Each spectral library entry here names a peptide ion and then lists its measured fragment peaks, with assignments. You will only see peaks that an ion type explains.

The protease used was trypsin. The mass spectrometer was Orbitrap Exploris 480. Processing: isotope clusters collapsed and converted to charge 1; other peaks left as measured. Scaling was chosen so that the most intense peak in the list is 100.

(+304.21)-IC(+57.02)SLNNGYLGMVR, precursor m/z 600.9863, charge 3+
(136.075, 100) (imm(Y))
(175.119, 13) (y1)
(257.161, 5) (y2-17)
(305.214, 15) (cleaved tag)
(390.303, 13) (a1)
(418.298, 72) (b1)
(462.248, 39) (y4)
(575.332, 29) (y5)
(578.328, 20) (b2)
(637.363, 4) (a3)
(647.350, 6) (b3-18)
(665.360, 37) (b3)
(738.394, 6) (y6)
(778.445, 7) (b4)
(795.416, 20) (y7)
(909.458, 12) (y8)
ID confidence: 0.99

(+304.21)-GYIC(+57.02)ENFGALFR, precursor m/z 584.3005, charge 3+
(120.081, 50) (imm(F))
(158.092, 10) (y1-17)
(175.119, 15) (y1)
(305.159, 9) (y2-17)
(305.213, 10) (cleaved tag)
(322.187, 10) (y2)
(362.235, 27) (b1)
(497.303, 25) (a2)
(506.308, 9) (y4)
(525.299, 100) (b2)
(563.329, 42) (y5)
(610.388, 13) (a3)
(638.383, 54) (b3)
(710.396, 13) (y6)
(824.442, 14) (y7)
(953.482, 16) (y8)
ID confidence: 0.95

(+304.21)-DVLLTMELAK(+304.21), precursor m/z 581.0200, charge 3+
(205.100, 12) (int TM-28)
(233.095, 9) (int TM)
(261.089, 9) (int ME)
(305.214, 15) (cleaved tag)
(373.743, 6) (y4-18^2+)
(420.240, 16) (b1)
(451.319, 100) (y1)
(519.308, 32) (b2)
(522.356, 78) (y2)
(632.390, 84) (b3)
(635.440, 13) (y3)
(745.475, 54) (b4)
(764.484, 6) (y4)
(828.513, 41) (b5-18)
(846.523, 37) (b5)
ID confidence: 0.99

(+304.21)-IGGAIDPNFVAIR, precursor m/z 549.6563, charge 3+
(120.080, 59) (imm(F))
(175.119, 25) (y1)
(212.102, 26) (int PN)
(229.118, 8) (int ID)
(271.175, 7) (y2-17)
(305.214, 19) (cleaved tag)
(359.171, 10) (int PNF)
(359.239, 28) (y3)
(390.302, 11) (a1)
(408.740, 6) (y7^2+)
(418.298, 23) (b1)
(458.307, 26) (y4)
(475.318, 7) (b2)
(529.276, 4) (int PNFVA)
(532.340, 39) (b3)
(575.381, 21) (a4)
(603.377, 100) (b4)
(702.392, 12) (y6-17)
(719.418, 23) (y6)
(799.444, 4) (y7-17)
(816.471, 74) (y7)
(831.485, 28) (b6)
(931.500, 10) (y8)
ID confidence: 0.99

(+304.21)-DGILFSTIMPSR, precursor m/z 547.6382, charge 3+
(120.080, 100) (imm(F))
(175.118, 12) (y1)
(305.213, 11) (cleaved tag)
(342.176, 12) (y3-17)
(359.203, 17) (y3)
(420.242, 6) (b1)
(473.216, 3) (y4-17)
(477.262, 15) (b2)
(490.243, 18) (y4)
(562.351, 15) (a3)
(590.346, 52) (b3)
(603.326, 11) (y5)
(675.438, 5) (a4)
(703.430, 30) (b4)
(704.376, 7) (y6)
(791.408, 19) (y7)
(938.472, 7) (y8)
ID confidence: 0.99

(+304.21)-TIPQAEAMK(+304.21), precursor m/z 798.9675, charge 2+
(226.118, 14) (int PQ)
(297.154, 5) (int PQA)
(305.213, 11) (cleaved tag)
(378.267, 5) (a1)
(406.261, 80) (b1)
(451.319, 20) (y1)
(491.350, 19) (a2)
(497.233, 12) (int PQAEA)
(501.333, 13) (b2-18)
(519.345, 49) (b2)
(582.359, 27) (y2)
(653.395, 25) (y3)
(744.454, 5) (b4)
(782.439, 7) (y4)
(789.959, 5) (parent-18^2+)
(815.488, 8) (b5)
(853.474, 10) (y5)
(944.537, 7) (b6)
(1078.585, 100) (y7)
(1596.924, 60) (parent)
ID confidence: 0.99